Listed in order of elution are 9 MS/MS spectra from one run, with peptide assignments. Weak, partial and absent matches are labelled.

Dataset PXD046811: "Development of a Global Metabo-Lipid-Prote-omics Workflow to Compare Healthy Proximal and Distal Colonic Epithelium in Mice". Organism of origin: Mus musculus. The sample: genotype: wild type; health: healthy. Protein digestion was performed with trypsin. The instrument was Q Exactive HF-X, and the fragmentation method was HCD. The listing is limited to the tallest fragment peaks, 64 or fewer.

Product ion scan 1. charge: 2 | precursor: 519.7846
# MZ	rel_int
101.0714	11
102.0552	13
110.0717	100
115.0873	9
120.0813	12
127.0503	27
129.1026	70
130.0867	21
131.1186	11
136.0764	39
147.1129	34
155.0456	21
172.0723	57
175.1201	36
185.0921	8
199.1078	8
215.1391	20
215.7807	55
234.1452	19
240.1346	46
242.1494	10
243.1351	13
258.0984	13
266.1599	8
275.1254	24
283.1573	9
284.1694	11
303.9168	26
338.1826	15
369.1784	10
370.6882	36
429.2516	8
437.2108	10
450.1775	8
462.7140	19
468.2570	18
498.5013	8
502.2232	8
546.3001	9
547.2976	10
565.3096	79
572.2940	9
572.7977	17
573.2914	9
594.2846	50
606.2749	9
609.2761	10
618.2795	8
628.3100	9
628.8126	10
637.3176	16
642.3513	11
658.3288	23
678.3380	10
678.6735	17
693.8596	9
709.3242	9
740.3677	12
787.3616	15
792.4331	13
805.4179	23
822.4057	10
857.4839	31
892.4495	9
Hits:
1) LRDVSAYSK: 40%
Neutral mass: 1037.555 Da
Marked peaks: [(129.1026, "y1-H2O"), (130.0867, "y1-NH3"), (136.0764, "Y immonium"), (147.1129, "y1"), (234.1452, "y2"), (637.3176, "y6-NH3"), (642.3513, "b6"), (805.4179, "b7"), (892.4495, "b8")]

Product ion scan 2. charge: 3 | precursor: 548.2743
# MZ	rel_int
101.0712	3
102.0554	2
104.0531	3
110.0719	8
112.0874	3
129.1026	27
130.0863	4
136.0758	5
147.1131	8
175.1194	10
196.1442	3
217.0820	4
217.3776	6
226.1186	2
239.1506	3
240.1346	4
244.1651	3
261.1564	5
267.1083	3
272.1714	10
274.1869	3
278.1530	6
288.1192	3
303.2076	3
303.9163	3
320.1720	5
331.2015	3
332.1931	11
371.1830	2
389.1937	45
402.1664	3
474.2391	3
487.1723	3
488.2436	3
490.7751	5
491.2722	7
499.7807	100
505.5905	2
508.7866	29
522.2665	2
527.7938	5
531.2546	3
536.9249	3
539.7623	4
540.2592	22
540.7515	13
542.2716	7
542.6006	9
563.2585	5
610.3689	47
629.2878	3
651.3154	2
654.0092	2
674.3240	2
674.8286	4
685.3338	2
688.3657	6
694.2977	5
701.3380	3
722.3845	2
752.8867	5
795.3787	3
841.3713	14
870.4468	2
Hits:
1) QIKQENNHLMEMK: 50%
Neutral mass: 1641.801 Da
Marked peaks: [(101.0712, "a1"), (102.0554, "E immonium"), (104.0531, "M immonium"), (110.0719, "H immonium"), (129.1026, "y1-H2O"), (130.0863, "y1-NH3"), (147.1131, "y1"), (278.1530, "y2"), (488.2436, "b8-NH3 2+"), (505.5905, "y12 3+"), (542.2716, "p-H2O 3+"), (542.6006, "p-NH3 3+"), (651.3154, "y5"), (674.3240, "b11-H2O 2+"), (674.8286, "b11-NH3 2+"), (701.3380, "y11 2+")]

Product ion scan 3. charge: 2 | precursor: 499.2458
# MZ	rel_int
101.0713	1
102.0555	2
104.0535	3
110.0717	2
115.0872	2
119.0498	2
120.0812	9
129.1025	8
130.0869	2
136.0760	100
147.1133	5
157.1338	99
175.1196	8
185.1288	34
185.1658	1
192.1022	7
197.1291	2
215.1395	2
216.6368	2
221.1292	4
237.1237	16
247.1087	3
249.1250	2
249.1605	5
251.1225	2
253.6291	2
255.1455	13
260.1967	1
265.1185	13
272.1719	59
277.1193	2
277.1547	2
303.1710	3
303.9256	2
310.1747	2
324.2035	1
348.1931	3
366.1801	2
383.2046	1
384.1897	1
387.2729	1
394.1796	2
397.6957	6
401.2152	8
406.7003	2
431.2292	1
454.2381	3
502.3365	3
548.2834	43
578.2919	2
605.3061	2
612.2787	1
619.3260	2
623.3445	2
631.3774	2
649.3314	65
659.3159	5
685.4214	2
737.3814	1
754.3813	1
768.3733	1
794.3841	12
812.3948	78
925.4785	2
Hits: no peptide assigned
Neutral mass: 996.477 Da
Part of the spectrum fits: ALYTFEPR, charge 2, m/z 498.76; its peaks: y1 175.1196, b2 185.1288, y2 272.1719, b3 348.1931, y3 401.2152, y4 548.2834, y5 649.3314, y6 812.3948, y7 925.4785

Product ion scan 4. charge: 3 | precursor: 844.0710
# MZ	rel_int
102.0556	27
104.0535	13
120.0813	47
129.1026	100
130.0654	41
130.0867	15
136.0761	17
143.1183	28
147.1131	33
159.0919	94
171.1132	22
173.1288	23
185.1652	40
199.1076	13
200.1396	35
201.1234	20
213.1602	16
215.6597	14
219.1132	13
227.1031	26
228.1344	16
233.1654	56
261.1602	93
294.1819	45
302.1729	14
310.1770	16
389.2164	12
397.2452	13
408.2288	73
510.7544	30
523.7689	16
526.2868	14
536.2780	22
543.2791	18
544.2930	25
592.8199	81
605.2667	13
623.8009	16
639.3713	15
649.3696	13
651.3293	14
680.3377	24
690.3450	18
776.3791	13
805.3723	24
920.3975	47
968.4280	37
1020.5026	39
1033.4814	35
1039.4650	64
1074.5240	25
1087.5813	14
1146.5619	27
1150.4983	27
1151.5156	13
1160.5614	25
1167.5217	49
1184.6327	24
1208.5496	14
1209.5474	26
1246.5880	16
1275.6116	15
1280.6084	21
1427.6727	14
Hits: unknown
Neutral mass: 2529.191 Da

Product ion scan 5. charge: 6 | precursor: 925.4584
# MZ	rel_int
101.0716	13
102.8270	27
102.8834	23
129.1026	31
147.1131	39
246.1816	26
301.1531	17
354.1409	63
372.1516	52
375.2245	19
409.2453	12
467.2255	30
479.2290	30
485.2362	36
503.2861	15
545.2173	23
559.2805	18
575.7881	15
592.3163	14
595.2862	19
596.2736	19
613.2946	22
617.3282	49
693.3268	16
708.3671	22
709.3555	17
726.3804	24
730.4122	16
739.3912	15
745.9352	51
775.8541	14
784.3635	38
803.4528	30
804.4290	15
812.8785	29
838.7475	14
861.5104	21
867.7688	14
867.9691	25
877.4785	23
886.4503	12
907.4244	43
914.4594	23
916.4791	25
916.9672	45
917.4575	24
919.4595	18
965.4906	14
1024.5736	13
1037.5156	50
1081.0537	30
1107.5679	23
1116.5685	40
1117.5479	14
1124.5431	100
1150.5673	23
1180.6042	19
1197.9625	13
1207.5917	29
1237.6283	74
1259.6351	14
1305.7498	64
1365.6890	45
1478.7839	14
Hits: no peptide assigned
Neutral mass: 5546.707 Da
Part of the spectrum fits: ENQLQLSC[+57.0215]FINQEVK, charge 2, m/z 925.45; its peaks: y1 147.1131, y2 246.1816, b3 372.1516, y3 375.2245, b4 485.2362, y4 503.2861, b5 613.2946, y5 617.3282, b6 726.3804, y6 730.4122, y7 877.4785, y8 1037.5156, y9 1124.5431, y10 1237.6283, y11 1365.6890

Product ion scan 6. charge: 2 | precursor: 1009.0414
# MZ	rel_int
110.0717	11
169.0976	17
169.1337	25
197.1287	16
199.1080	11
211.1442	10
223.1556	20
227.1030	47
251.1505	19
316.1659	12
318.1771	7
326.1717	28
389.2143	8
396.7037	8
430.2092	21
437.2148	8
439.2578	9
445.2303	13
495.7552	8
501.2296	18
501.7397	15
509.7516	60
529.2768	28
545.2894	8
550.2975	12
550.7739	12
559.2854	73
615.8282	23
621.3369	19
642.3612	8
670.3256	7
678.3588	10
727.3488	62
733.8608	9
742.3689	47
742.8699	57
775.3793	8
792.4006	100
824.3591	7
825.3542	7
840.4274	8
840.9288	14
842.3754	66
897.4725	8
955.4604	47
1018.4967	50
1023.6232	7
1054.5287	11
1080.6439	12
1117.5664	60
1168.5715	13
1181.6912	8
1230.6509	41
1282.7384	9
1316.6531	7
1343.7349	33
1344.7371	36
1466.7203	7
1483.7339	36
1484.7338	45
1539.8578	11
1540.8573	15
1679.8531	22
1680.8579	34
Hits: unassigned
Neutral mass: 2016.068 Da

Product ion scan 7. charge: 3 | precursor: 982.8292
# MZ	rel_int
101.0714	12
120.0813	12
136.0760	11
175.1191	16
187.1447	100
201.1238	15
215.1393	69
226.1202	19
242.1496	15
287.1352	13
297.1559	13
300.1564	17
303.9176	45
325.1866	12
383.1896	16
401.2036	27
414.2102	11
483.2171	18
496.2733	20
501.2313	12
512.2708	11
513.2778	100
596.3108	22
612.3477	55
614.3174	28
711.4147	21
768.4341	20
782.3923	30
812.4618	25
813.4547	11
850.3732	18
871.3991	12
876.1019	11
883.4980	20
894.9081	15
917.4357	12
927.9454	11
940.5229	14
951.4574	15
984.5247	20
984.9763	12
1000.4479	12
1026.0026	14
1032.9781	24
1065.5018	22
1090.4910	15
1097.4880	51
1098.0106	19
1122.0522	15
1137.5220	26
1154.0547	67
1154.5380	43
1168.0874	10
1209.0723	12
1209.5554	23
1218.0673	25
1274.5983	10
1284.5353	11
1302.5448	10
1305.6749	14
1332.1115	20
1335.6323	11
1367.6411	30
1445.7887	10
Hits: no confident match
Neutral mass: 2945.466 Da

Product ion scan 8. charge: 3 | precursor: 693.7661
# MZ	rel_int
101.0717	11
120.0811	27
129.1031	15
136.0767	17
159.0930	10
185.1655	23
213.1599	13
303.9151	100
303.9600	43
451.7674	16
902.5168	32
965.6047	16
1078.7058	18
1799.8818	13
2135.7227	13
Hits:
1) VLSSIRVPIIVPVMMLAIK: 60%
Neutral mass: 2078.276 Da
Marked peaks: [(129.1031, "y1-H2O"), (185.1655, "a2"), (213.1599, "b2"), (451.7674, "y8 2+"), (902.5168, "y8"), (965.6047, "b9"), (1078.7058, "b10")]

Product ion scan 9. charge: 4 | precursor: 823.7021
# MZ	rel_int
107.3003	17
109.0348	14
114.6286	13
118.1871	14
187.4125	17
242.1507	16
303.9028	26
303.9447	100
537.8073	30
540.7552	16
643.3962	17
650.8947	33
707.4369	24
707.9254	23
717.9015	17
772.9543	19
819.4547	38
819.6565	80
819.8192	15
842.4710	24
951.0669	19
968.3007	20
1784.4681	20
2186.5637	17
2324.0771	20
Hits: no confident match
Neutral mass: 3290.779 Da